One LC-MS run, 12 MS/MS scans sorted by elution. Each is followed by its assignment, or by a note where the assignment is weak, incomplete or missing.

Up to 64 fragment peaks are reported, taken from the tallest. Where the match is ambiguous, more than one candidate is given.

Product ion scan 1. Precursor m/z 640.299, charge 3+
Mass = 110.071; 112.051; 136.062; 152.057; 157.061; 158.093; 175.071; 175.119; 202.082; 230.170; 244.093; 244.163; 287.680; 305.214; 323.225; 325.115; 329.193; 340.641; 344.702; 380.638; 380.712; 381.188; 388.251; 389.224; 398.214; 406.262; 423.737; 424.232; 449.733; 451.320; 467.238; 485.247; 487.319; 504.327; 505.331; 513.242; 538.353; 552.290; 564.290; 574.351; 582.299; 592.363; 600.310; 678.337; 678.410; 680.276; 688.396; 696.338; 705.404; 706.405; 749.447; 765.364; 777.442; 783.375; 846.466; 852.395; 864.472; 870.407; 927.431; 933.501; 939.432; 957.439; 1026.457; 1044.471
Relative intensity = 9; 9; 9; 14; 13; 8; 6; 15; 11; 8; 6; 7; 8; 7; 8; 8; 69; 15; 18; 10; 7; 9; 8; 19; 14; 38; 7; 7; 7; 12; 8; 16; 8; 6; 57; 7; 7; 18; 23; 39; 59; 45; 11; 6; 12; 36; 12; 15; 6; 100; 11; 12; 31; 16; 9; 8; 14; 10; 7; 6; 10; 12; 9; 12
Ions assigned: 175.119 y1 | 329.193 y3 | 680.276 y6 | 340.641 y6++ | 406.262 b1 | 505.331 b2 | 592.363 b3 | 706.405 b4 | 777.442 b5 | 864.472 b6 | 158.093 y1-NH3 | 398.214 y4-H3PO4 | 485.247 y5-H3PO4 | 582.299 y6-H3PO4 | 696.338 y7-H3PO4 | 783.375 y8-H3PO4 | 870.407 y9-H3PO4 | 957.439 y10-H3PO4 | 1044.471 y11-H3PO4 | 487.319 b2-H2O | 574.351 b3-H2O | 688.396 b4-H2O | 846.466 b6-H2O | 933.501 b7-H2O | 678.410 a4 | 749.447 a5 | 157.061 int. SS-H2O | 175.071 int. SS | 202.082 int. SN | 305.214 tag ion
Proposed sequence: [+304.2071]-TVSNASSSSNPSS[+79.9663]PGR
Reliability: 98%
Not ruled out: none
Matched intensity: 69%; Peptide ends: one end was not made by the enzyme; Order not fixed by the main ion series: S7-N10, P11-S13, P14-G15

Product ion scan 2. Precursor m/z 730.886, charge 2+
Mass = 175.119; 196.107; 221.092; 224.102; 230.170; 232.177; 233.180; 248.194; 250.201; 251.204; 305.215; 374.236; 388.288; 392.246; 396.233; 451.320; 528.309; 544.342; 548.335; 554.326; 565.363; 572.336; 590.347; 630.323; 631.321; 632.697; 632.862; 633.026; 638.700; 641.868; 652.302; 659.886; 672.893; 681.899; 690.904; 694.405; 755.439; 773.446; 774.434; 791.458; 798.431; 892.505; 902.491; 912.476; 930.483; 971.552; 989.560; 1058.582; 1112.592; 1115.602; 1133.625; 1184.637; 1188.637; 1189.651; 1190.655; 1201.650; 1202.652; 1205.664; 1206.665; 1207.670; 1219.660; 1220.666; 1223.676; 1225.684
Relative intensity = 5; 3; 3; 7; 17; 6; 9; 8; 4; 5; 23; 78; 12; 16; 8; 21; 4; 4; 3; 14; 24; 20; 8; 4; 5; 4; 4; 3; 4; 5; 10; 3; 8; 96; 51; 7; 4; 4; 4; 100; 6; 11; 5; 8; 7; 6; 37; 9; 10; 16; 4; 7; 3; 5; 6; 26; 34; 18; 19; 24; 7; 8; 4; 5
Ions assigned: 451.320 y1 | 565.363 y2 | 694.405 y3 | 791.458 y4 | 396.233 y4++ | 892.505 y5 | 989.560 y6 | 548.335 y2-NH3 | 773.446 y4-H2O | 774.434 y4-NH3 | 971.552 y6-H2O | 572.336 b3-H3PO4 | 652.302 b3-H2O | 798.431 b5-H3PO4 | 912.476 b6-H3PO4 | 681.899 parent-H3PO4++ | 305.215 tag ion
Proposed sequence: [+304.2071]-S[+79.9663]PTPENK[+304.2071]
Reliability: 99%
Not ruled out: none
Matched intensity: 43%; Peptide ends: one end was not made by the enzyme; Order not fixed by the main ion series: none

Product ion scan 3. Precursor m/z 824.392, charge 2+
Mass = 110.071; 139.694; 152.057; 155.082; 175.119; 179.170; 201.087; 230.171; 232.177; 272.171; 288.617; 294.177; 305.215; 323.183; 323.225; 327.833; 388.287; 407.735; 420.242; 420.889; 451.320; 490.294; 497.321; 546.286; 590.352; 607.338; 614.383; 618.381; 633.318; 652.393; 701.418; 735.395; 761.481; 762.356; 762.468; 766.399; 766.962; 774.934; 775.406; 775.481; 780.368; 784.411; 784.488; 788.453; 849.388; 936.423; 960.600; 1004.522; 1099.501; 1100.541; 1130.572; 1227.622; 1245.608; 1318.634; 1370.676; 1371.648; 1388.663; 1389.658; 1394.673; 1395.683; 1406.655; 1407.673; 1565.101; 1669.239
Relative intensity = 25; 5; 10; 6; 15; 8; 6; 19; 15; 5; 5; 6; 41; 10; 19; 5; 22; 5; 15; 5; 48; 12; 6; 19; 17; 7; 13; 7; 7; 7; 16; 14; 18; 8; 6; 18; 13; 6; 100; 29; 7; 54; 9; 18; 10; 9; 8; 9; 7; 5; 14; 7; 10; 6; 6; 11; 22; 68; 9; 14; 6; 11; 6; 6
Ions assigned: 451.320 y1 | 614.383 y2 | 701.418 y3 | 788.453 y4 | 1004.522 y6 | 420.242 b1 | 1130.572 y8-H3PO4 | 546.286 b3-H3PO4 | 633.318 b4-H3PO4 | 762.356 b5-H3PO4 | 849.388 b6-H3PO4 | 936.423 b7-H3PO4 | 775.406 parent-H3PO4++ | 305.215 tag ion
Proposed sequence: [+304.2071]-DGS[+79.9663]SESSYK[+304.2071]
Reliability: 98%
Not ruled out: none
Matched intensity: 34%; Peptide ends: one end was not made by the enzyme; Order not fixed by the main ion series: G2-S3, S4-E5

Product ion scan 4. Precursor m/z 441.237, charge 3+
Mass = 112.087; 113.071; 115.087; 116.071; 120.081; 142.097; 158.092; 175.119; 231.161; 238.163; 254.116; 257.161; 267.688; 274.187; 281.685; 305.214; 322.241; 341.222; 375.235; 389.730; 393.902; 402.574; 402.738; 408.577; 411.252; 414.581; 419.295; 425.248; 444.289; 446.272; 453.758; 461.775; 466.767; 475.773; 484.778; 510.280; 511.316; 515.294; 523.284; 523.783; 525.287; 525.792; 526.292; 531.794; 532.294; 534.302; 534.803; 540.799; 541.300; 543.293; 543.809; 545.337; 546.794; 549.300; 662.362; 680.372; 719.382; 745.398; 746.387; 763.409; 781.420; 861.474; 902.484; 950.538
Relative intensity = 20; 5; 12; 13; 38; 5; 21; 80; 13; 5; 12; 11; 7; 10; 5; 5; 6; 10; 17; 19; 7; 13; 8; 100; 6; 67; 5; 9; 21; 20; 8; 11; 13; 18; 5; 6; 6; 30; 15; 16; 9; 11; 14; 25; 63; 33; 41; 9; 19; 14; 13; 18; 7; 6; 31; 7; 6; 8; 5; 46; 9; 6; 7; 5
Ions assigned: 175.119 y1 | 274.187 y2 | 375.235 y3 | 446.272 y4 | 254.116 y6+++ | 231.161 b1++ | 281.685 b2++ | 158.092 y1-NH3 | 257.161 y2-NH3 | 515.294 y5-H3PO4 | 662.362 y6-H3PO4 | 763.409 y7-H3PO4 | 545.337 b2-NH3 | 389.730 b4-H3PO4++ | 425.248 b5-H3PO4++ | 950.538 b6-H3PO4 | 475.773 b6-H3PO4++ | 408.577 parent-H3PO4+++ | 112.087 immonium R-NH3 | 120.081 immonium F | 305.214 tag ion
Proposed sequence: [+304.2071]-RTFS[+79.9663]ATVR
Reliability: 99%
Not ruled out: none
Matched intensity: 47%; Peptide ends: one end was not made by the enzyme; Order not fixed by the main ion series: F3-S4

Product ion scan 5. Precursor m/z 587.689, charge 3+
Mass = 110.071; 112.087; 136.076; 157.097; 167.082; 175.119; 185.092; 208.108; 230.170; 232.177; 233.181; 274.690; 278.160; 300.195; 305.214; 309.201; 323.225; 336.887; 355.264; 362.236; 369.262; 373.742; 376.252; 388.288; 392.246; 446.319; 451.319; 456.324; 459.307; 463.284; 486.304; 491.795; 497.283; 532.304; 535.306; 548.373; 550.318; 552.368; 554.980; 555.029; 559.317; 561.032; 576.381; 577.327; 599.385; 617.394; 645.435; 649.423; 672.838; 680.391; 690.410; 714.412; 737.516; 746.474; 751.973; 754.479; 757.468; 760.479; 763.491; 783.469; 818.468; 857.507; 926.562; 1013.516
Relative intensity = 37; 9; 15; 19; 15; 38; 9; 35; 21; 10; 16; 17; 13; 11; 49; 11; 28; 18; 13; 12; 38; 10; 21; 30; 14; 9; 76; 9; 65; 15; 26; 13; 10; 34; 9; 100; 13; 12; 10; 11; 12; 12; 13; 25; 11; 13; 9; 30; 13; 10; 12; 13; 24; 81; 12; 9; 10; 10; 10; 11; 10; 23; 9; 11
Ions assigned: 451.319 y1 | 552.368 y2 | 649.423 y3 | 746.474 y4 | 373.742 y4++ | 737.516 b1 | 369.262 b1++ | 926.562 y6-H3PO4 | 459.307 b3-H3PO4++ | 555.029 parent-H3PO4+++ | 305.214 tag ion
Proposed sequence: [+304.2071]-K[+304.2071]PT[+79.9663]PPTK[+304.2071]
Reliability: 99%
Not ruled out: none
Matched intensity: 31%; Order not fixed by the main ion series: P2-T3

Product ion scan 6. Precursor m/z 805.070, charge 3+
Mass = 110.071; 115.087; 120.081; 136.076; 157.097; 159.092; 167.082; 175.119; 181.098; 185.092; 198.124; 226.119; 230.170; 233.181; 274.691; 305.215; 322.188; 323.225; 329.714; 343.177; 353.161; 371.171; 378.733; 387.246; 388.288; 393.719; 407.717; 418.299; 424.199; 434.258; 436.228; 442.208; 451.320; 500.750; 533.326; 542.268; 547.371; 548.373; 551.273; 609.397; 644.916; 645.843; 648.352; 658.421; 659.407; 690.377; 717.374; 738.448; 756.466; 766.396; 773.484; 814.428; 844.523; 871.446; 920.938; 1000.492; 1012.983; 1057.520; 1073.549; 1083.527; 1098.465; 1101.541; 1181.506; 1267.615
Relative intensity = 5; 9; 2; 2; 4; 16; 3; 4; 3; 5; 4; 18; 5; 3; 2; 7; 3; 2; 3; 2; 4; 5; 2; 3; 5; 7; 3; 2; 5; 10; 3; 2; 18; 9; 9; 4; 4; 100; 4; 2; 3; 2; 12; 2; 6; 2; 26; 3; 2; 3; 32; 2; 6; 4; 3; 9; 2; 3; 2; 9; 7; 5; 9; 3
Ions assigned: 451.320 y1 | 548.373 y2 | 274.691 y2++ | 773.484 y4 | 387.246 y4++ | 844.523 y5 | 434.258 b1 | 533.326 b2 | 648.352 b3 | 1098.465 b7 | 658.421 y3-H2O | 659.407 y3-NH3 | 378.733 y4-NH3++ | 717.374 b4-H3PO4 | 814.428 b5-H3PO4 | 871.446 b6-H3PO4 | 1000.492 b7-H3PO4 | 1101.541 b8-H3PO4 | 1181.506 b8-H2O | 157.097 int. PS-CO | 167.082 int. PS-H2O | 185.092 int. PS | 198.124 int. PQ-CO | 226.119 int. PQ | 353.161 int. PSW-H2O | 371.171 int. PSW | 442.208 int. PSWA | 159.092 immonium W | 305.215 tag ion
Proposed sequence: [+304.2071]-EVDS[+79.9663]PGETPSWAPQPK[+304.2071]
Reliability: 99%
Not ruled out: none
Matched intensity: 73%; Peptide ends: one end was not made by the enzyme; Order not fixed by the main ion series: S4-E7, T8-W11, P13-Q14

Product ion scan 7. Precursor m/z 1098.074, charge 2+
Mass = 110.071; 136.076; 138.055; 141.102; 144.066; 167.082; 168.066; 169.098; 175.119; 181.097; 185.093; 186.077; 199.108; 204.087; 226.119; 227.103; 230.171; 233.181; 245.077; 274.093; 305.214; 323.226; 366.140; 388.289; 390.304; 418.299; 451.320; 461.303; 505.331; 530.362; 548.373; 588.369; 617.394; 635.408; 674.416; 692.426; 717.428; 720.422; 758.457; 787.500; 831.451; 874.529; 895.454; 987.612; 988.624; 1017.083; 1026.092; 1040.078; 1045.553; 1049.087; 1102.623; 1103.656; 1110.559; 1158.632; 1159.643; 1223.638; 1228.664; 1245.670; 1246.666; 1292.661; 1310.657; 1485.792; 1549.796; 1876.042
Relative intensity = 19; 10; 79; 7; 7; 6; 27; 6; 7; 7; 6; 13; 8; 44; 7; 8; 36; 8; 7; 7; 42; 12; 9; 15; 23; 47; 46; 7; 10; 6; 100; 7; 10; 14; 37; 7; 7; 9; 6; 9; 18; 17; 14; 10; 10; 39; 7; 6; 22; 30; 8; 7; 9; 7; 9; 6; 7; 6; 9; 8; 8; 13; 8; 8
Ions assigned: 451.320 y1 | 548.373 y2 | 418.299 b1 | 505.331 b2 | 895.454 b5 | 530.362 y2-H2O | 617.394 y3-H3PO4 | 674.416 y4-H3PO4 | 787.500 y5-H3PO4 | 874.529 y6-H3PO4 | 987.612 y7-H3PO4 | 588.369 b3-CH4SO | 831.451 b5-CH4SO | 1045.553 b7-CH4SO | 1158.632 b8-CH4SO | 1245.670 b9-CH4SO | 390.304 a1 | 305.214 tag ion | 988.624 y7-H3PO4 iso1 | 1159.643 b8-CH4SO iso1 | 1246.666 b9-CH4SO iso1
Proposed sequence: [+304.2071]-ISM[+15.9949]QDVDLSLGS[+79.9663]PK[+304.2071] picked at isotope +1
Reliability: 70%
Not ruled out: [+304.2071]-ISM[+15.9949]QDVDLS[+79.9663]LGSPK[+304.2071] picked at isotope +1, 30%
Too few site-determining ions to place the modification firmly.

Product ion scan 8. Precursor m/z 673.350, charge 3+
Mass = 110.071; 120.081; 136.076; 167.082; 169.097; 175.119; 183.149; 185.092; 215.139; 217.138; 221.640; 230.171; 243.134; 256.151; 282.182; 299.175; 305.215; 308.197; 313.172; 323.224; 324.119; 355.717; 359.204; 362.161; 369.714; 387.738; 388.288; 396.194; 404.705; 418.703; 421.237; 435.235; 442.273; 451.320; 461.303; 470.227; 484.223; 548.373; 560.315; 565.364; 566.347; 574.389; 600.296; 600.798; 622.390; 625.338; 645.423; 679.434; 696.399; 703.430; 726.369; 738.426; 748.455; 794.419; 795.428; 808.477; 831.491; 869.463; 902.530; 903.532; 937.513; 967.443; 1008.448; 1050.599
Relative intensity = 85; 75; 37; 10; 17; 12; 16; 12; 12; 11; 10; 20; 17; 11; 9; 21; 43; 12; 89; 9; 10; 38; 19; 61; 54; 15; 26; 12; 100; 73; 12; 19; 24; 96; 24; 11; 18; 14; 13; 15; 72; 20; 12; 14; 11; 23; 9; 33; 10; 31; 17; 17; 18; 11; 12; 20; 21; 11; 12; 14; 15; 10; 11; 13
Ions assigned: 451.320 y1 | 566.347 y2 | 679.434 y3 | 808.477 y4 | 937.513 y5 | 1050.599 y6 | 442.273 b1 | 221.640 b1++ | 362.161 b3++ | 418.703 b4++ | 967.443 b5 | 484.223 b5++ | 256.151 b2-H3PO4++ | 625.338 b3-H3PO4 | 313.172 b3-H3PO4++ | 738.426 b4-H3PO4 | 369.714 b4-H3PO4++ | 869.463 b5-H3PO4 | 435.235 b5-H3PO4++ | 215.139 int. LE-CO | 243.134 int. LE | 110.071 immonium H | 305.215 tag ion
Proposed sequence: [+304.2071]-HS[+79.9663]NLMLEELDK[+304.2071] picked at isotope +1
Reliability: 99%
Not ruled out: none
Matched intensity: 51%; Order not fixed by the main ion series: S2-N3

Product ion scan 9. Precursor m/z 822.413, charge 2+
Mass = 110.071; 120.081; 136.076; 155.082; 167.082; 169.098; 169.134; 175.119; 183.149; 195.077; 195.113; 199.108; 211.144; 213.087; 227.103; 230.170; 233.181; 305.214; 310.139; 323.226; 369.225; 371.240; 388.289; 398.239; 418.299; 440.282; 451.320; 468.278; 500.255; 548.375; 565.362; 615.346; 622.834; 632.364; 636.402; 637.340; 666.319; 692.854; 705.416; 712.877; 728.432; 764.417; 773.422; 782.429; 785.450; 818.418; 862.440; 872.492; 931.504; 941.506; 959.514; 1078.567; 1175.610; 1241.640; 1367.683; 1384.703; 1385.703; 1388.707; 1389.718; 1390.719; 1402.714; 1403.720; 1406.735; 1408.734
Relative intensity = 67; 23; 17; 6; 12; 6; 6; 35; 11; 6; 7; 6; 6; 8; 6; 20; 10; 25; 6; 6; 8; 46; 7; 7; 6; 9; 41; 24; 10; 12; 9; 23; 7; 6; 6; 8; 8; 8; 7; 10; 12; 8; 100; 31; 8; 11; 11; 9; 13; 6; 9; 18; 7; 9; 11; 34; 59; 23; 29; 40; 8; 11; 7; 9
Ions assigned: 175.119 y1 | 371.240 y3 | 468.278 b1 | 615.346 b2 | 728.432 b3 | 785.450 b4 | 872.492 b5 | 959.514 b6 | 818.418 y8-H3PO4 | 931.504 y9-H3PO4 | 1078.567 y10-H3PO4 | 941.506 b6-H2O | 1175.610 b8-H3PO4 | 440.282 a1 | 773.422 parent-H3PO4++ | 120.081 immonium F | 136.076 immonium Y | 305.214 tag ion
Proposed sequence: [+304.2071]-YFLGSSFS[+79.9663]PVR
Reliability: 95%
Not ruled out: none
Matched intensity: 38%; Peptide ends: one end was not made by the enzyme; Order not fixed by the main ion series: F7-S8, P9-V10

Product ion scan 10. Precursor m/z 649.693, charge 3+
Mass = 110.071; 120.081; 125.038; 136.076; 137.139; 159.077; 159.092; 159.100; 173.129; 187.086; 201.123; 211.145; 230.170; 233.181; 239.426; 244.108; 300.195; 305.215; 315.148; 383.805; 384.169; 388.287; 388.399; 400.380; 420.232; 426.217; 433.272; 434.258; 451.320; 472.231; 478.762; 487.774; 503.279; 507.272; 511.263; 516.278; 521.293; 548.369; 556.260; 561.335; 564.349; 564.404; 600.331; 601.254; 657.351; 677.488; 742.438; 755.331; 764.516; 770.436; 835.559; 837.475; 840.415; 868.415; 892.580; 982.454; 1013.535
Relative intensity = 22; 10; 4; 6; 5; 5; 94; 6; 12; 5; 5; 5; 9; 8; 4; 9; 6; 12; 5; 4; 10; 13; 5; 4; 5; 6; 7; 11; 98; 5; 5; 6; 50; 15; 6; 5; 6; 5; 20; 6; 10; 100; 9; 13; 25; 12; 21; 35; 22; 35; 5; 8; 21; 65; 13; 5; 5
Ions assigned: 451.320 y1 | 564.404 y2 | 677.488 y3 | 764.516 y4 | 835.559 y5 | 892.580 y6 | 434.258 b1 | 601.254 b2 | 755.331 b4 | 868.415 b5 | 503.279 b2-H3PO4 | 600.331 b3-H3PO4 | 657.351 b4-H3PO4 | 770.436 b5-H3PO4 | 1013.535 b7-H3PO4 | 840.415 a5 | 159.077 int. AS | 173.129 int. SI-CO | 201.123 int. SI | 244.108 int. WG | 315.148 int. WGA | 511.263 int. PGLWG | 159.092 immonium W | 305.215 tag ion
Proposed sequence: [+304.2071]-ES[+79.9663]PGLWGASILK[+304.2071] picked at isotope +1
Reliability: 99%
Not ruled out: none
Matched intensity: 72%; Order not fixed by the main ion series: P3-G4

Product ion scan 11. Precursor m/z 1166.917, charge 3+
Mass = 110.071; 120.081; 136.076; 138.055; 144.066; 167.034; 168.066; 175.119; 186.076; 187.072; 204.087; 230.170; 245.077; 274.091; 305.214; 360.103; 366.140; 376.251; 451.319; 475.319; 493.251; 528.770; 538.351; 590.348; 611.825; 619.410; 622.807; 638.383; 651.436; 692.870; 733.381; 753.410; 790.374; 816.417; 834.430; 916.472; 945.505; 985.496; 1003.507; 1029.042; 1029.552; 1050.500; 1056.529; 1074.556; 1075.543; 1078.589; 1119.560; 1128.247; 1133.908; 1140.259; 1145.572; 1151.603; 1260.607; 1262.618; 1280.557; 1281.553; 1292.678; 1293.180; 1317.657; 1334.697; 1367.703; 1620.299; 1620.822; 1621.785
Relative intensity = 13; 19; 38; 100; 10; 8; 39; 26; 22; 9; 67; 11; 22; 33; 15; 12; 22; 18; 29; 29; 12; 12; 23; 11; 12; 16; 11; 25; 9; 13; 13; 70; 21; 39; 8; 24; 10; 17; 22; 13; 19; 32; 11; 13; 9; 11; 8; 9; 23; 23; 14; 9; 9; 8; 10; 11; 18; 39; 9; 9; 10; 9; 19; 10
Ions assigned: 175.119 y1 | 692.870 y13++ | 1029.042 y19++ | 1078.589 y20++ | 1292.678 y24++ | 733.381 b4 | 1367.703 y13-NH3 | 816.417 b5-H3PO4 | 120.081 immonium F | 305.214 tag ion | 1029.552 y19++ iso1 | 1293.180 y24++ iso1
Proposed sequence: [+304.2071]-NQGET[+79.9663]PTTEVPAPFFLPASLSANNTPTRR picked at isotope +1
Reliability: 45%
Not ruled out: [+304.2071]-NQGETPT[+79.9663]TEVPAPFFLPASLSANNTPTRR picked at isotope +1, 10%; [+304.2071]-NQGETPTT[+79.9663]EVPAPFFLPASLSANNTPTRR picked at isotope +1, 5%
Too few site-determining ions to place the modification firmly.

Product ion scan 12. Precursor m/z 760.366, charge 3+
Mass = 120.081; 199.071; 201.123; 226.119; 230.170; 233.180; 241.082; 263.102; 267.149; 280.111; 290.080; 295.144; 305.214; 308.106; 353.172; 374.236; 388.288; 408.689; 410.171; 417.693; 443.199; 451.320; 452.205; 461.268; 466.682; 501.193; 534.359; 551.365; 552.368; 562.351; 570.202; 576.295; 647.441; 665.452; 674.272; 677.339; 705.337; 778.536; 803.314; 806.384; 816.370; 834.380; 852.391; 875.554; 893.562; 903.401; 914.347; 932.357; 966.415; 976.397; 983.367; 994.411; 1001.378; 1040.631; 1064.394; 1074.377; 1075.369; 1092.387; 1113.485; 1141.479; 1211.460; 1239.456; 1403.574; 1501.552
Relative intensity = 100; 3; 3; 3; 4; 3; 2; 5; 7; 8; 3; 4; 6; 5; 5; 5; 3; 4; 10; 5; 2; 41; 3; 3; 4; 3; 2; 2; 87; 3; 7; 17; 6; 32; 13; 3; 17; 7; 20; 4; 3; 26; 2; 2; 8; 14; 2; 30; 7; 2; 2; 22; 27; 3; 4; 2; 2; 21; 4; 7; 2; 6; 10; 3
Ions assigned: 451.320 y1 | 552.368 y2 | 665.452 y3 | 778.536 y4 | 893.562 y5 | 1040.631 y6 | 674.272 b3 | 803.314 b4 | 932.357 b5 | 1092.387 b6 | 1239.456 b7 | 1501.552 b9 | 534.359 y2-H2O | 647.441 y3-H2O | 875.554 y5-H2O | 461.268 b2-H3PO4 | 576.295 b3-H3PO4 | 705.337 b4-H3PO4 | 834.380 b5-H3PO4 | 914.347 b5-H2O | 994.411 b6-H3PO4 | 1074.377 b6-H2O | 1141.479 b7-H3PO4 | 1403.574 b9-H3PO4 | 1064.394 a6 | 1211.460 a7 | 263.102 int. FD | 267.149 int. FF-CO | 280.111 int. C[+57.0215]F-CO | 290.080 int. EC[+57.0215] | 295.144 int. FF | 308.106 int. C[+57.0215]F | 410.171 int. FFD | 570.202 int. C[+57.0215]FFD | 120.081 immonium F | 305.214 tag ion
Proposed sequence: [+304.2071]-S[+79.9663]SDEEC[+57.0215]FFDLLTK[+304.2071]
Reliability: 85%
Not ruled out: [+304.2071]-SS[+79.9663]DEEC[+57.0215]FFDLLTK[+304.2071], 15%
Too few site-determining ions to place the modification firmly.
Matched intensity: 81%; Peptide ends: one end was not made by the enzyme; Order not fixed by the main ion series: S1-D3

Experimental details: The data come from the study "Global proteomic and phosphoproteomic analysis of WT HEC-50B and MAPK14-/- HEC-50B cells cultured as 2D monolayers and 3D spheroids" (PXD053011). Material from Homo sapiens was analysed. Sample conditions: strain: HEC-50B; material: cells; time: 12 days culture; extract: phosphopeptides (Fe-NTA enrichment); mixed conditions: wild type and MAPK14 knockout, 2D monolayer and 3D spheroid; fraction: 2. The protease here was trypsin. Fragmentation by HCD; spectra measured on Orbitrap Exploris 480.